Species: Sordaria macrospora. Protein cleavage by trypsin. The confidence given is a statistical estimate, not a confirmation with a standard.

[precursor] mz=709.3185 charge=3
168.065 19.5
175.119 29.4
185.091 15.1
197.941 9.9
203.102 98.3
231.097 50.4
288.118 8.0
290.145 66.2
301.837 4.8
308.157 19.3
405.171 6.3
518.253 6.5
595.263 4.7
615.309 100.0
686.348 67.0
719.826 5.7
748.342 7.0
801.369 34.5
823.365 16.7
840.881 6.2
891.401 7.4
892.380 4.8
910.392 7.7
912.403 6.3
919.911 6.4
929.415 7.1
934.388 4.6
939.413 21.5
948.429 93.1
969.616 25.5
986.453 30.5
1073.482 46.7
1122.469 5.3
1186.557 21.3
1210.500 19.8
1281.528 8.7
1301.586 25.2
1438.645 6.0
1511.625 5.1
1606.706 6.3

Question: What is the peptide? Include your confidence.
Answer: TEGGTGQGHDLSGQDAPLN[+0.9840]DR, probability 99%

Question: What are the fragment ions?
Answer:
| m/z | ion |
|---|---|
| 175.119 | y1 |
| 203.102 | a2 |
| 231.097 | b2 |
| 288.118 | b3 |
| 290.145 | y2 |
| 308.157 | y5 2+ |
| 405.171 | y3 |
| 518.253 | y4 |
| 615.309 | y5 |
| 686.348 | y6 |
| 719.826 | y13 2+ |
| 748.342 | y14 2+ |
| 801.369 | y7 |
| 840.881 | y16 2+ |
| 891.401 | y17 2+ |
| 910.392 | b19-NH3 2+ |
| 912.403 | y8-NH3 |
| 919.911 | y18 2+ |
| 929.415 | y8 |
| 939.413 | y19-H2O 2+ |
| 948.429 | y19 2+ |
| 986.453 | y9 |
| 1073.482 | y10 |
| 1122.469 | b12-H2O |
| 1186.557 | y11 |
| 1301.586 | y12 |
| 1438.645 | y13 |
| 1511.625 | b16 |
| 1606.706 | y15-NH3 |

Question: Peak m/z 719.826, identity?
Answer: The peak at m/z 719.826 comes from y13 2+, that is, the last 13 residues (HDLSGQDAPLNDR), charge 2+.

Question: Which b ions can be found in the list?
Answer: b2, b3 and b16.